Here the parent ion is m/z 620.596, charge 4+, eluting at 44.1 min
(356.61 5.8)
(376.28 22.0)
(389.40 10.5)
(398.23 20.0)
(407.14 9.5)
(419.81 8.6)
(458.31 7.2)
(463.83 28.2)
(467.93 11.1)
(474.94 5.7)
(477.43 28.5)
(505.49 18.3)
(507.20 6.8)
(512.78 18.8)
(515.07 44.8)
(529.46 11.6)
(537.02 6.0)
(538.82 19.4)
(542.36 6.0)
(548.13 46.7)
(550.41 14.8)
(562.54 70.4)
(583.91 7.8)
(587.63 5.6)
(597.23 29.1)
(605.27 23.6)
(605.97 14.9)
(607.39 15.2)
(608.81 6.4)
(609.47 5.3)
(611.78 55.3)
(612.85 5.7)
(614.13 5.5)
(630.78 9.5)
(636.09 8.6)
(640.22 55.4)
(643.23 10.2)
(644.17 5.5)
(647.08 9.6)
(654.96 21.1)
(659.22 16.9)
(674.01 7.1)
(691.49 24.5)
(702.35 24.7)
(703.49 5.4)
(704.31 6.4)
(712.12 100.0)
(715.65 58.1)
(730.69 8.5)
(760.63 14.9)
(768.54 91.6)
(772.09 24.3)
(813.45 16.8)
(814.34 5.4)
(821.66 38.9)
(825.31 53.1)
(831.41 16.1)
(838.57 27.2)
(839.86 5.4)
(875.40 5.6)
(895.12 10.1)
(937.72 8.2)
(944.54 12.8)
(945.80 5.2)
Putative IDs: not identified
Measured neutral mass: 2478.355 Da

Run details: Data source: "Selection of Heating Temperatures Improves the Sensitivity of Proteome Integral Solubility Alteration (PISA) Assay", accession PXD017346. The sample analysed here came from Homo sapiens. Sample details: material: cell line lysate. Cleavage enzyme: trypsin. How were the spectra acquired? On Orbitrap Fusion, using CID. Fragment masses are of low resolution, good to about 0.5 m/z.